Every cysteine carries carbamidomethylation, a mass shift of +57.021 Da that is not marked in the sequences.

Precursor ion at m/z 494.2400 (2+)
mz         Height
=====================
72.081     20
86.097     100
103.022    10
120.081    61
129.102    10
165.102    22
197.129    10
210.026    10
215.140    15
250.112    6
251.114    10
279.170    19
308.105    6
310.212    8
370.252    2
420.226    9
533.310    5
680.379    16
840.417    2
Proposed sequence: FCFICLK, fairly high, 90%
Mods: only the fixed ones; Elemental formula: C46H70N10O10S2; Cleavages seen: 3 of 6; Neutral mass: 986.465 Da; Residues the ladder does not order: F1-C2, C5-K7
Peak labels: L/I immonium = 86.097 | F immonium = 120.081 | y1-18 = 129.102 | b2 = 308.105 | y3 = 420.226 | y4 = 533.310 | y5 = 680.379

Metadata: Taxonomy: Caenorhabditis elegans. Sample details: material: whole worms; extract: tryptic digest of worm lysate. Enzyme used for proteolysis: trypsin. Acquisition instrument: Q Exactive.